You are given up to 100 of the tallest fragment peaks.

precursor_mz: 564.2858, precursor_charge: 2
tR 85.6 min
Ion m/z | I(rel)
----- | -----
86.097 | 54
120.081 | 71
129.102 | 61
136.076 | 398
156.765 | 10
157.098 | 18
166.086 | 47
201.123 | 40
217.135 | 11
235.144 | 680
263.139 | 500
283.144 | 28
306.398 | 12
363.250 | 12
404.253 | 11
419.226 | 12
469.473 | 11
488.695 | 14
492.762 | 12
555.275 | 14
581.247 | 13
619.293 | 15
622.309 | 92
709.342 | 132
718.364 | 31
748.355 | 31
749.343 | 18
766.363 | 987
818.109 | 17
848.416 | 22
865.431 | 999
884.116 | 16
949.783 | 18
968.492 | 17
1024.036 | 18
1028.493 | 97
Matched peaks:
ion	m/z
imm(F)	120.081
int(VG-CO)	129.102
imm(Y)	136.076
int(VG)	157.098
y1	166.086
a2	235.144
b2	263.139
b4	419.226
p-H2O++	555.275
y5	622.309
y6	709.342
y7-H2O	748.355
y7-NH3	749.343
y7	766.363
y8	865.431
y9	1028.493
Likeliest peptide: VYVGSGGWRF, probability 0.99
PTMs: none
Molecular formula: C54H74N14O13
Precursor mass error: +0.9 ppm
Matched intensity: 92%
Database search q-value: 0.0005
Source protein: Long-chain fatty acid transport protein 1 (SLC27A1, Q6PCB7)
Protein positions: 34-43
Precursor neutral mass: 1126.557 Da

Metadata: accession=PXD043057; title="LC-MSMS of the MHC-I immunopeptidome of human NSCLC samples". The analysed material came from Homo sapiens. The sample: material: lung tumor tissue; clinical group: non-small cell lung carcinoma; extract: MHC class I immunoprecipitation (W6/32), eluted peptides. Enzyme: none (no digestion step). Spectra from orbitrap.